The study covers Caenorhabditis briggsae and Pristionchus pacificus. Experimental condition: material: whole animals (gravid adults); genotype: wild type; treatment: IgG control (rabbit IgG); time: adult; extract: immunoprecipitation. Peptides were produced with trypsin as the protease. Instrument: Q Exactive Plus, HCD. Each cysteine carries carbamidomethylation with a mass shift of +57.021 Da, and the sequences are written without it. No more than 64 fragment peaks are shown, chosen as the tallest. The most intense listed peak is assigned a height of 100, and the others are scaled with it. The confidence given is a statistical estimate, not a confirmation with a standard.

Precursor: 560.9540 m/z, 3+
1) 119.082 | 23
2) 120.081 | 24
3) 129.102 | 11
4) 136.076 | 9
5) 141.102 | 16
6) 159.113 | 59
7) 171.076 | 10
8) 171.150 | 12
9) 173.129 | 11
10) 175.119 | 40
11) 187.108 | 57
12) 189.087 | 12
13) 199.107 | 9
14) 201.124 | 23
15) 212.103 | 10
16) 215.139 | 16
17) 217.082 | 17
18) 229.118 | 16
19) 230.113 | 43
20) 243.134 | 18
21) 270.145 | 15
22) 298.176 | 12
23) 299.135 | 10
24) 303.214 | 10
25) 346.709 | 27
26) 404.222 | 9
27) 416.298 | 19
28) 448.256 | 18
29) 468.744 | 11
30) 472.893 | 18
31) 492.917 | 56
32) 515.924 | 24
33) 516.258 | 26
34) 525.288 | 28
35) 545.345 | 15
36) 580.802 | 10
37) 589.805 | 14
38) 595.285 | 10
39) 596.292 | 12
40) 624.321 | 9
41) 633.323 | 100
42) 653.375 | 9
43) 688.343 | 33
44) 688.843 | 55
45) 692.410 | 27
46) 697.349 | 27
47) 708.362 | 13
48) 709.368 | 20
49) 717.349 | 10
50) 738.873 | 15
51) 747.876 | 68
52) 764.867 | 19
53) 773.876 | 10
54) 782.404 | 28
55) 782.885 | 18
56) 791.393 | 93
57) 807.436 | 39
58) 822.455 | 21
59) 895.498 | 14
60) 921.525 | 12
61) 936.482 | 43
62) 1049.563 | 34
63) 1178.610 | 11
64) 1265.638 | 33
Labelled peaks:
175.119,y1
303.214,y2
416.298,y3
545.345,y4
692.410,y5
346.709,y5²⁺
807.436,y6
404.222,y6²⁺
936.482,y7
468.744,y7²⁺
1049.563,y8
525.288,y8²⁺
1178.610,y9
589.805,y9²⁺
1265.638,y10
633.323,y10²⁺
697.349,y11²⁺
747.876,y12²⁺
791.393,y13²⁺
187.108,b2
580.802,y9-H2O²⁺
624.321,y10-H2O²⁺
688.343,y11-H2O²⁺
688.843,y11-NH3²⁺
738.873,y12-H2O²⁺
782.885,y13-NH3²⁺
270.145,b3-H2O
159.113,a2
171.076,internal ST-H2O
189.087,internal ST
212.103,internal TQ-H2O
215.139,internal EL-CO
217.082,internal SE
230.113,internal TQ
243.134,internal EL
120.081,F immonium
Candidates, best first: {"VSTQSELEDFELKR": "99%"}
Mass error: +2.1 ppm
Bond coverage: 13 of 13
Protein match: Serine palmitoyltransferase 1 (WBGene00114119, A0A2A6CG88)
Location: 442-455
Residues the ladder does not order: none